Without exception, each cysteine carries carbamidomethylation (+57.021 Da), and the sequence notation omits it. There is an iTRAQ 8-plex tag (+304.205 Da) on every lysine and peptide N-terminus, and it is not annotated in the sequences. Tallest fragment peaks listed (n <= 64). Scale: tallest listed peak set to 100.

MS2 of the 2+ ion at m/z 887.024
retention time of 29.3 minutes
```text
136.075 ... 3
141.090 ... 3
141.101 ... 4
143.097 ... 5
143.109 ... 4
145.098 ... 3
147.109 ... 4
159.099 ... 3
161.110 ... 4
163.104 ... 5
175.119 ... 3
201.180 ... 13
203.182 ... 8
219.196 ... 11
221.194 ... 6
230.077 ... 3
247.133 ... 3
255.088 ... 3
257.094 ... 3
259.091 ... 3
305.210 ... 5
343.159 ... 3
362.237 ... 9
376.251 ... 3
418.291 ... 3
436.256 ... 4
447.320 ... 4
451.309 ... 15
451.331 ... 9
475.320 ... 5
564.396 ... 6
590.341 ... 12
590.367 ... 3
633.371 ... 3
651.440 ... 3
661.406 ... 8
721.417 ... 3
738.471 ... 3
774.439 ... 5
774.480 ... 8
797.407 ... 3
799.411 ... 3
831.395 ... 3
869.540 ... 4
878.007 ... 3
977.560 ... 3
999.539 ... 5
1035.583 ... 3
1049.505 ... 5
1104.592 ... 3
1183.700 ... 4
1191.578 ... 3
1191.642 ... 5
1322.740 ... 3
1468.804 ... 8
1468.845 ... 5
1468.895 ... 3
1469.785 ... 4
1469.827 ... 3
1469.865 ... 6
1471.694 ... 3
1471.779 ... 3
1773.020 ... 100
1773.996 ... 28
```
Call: GIDAINFSSIK
How sure: 0.99
Modifications: only the fixed ones
Calculated monoisotopic mass: 1772.0294 Da
Matched intensity: 20%
Bonds covered: 8 of 10
Source protein: Tr-type G domain-containing protein (Ahy_B03g061659, A0A444ZRF7)
Precursor neutral mass: 1772.033 Da
Ion assignments:
```text
136.075 ... 3 (?)
141.090 ... 3 (?)
141.101 ... 4 (?)
143.097 ... 5 (?)
143.109 ... 4 (?)
145.098 ... 3 (?)
147.109 ... 4 (?)
159.099 ... 3 (?)
161.110 ... 4 (?)
163.104 ... 5 (?)
175.119 ... 3 (?)
201.180 ... 13 (?)
203.182 ... 8 (?)
219.196 ... 11 (?)
221.194 ... 6 (?)
230.077 ... 3 (?)
247.133 ... 3 (?)
255.088 ... 3 (?)
257.094 ... 3 (?)
259.091 ... 3 (?)
305.210 ... 5 (?)
343.159 ... 3 (?)
362.237 ... 9 (b1)
376.251 ... 3 (?)
418.291 ... 3 (?)
436.256 ... 4 (?)
447.320 ... 4 (a2)
451.309 ... 15 (y1)
451.331 ... 9 (?)
475.320 ... 5 (b2)
564.396 ... 6 (y2)
590.341 ... 12 (b3)
590.367 ... 3 (?)
633.371 ... 3 (?)
651.440 ... 3 (y3)
661.406 ... 8 (?)
721.417 ... 3 (?)
738.471 ... 3 (y4)
774.439 ... 5 (?)
774.480 ... 8 (b5)
797.407 ... 3 (?)
799.411 ... 3 (?)
831.395 ... 3 (?)
869.540 ... 4 (?)
878.007 ... 3 (precursor-H2O++)
977.560 ... 3 (?)
999.539 ... 5 (?)
1035.583 ... 3 (b7)
1049.505 ... 5 (?)
1104.592 ... 3 (b8-H2O)
1183.700 ... 4 (y8)
1191.578 ... 3 (?)
1191.642 ... 5 (b9-H2O)
1322.740 ... 3 (b10)
1468.804 ... 8 (?)
1468.845 ... 5 (?)
1468.895 ... 3 (?)
1469.785 ... 4 (?)
1469.827 ... 3 (?)
1469.865 ... 6 (?)
1471.694 ... 3 (?)
1471.779 ... 3 (?)
1773.020 ... 100 (?)
1773.996 ... 28 (?)
```

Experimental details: The sample is from Arachis hypogaea. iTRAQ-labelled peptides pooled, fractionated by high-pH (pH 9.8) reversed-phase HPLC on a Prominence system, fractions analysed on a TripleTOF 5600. Proteolytic enzyme: trypsin. For these measurements the instrument was TripleTOF 5600.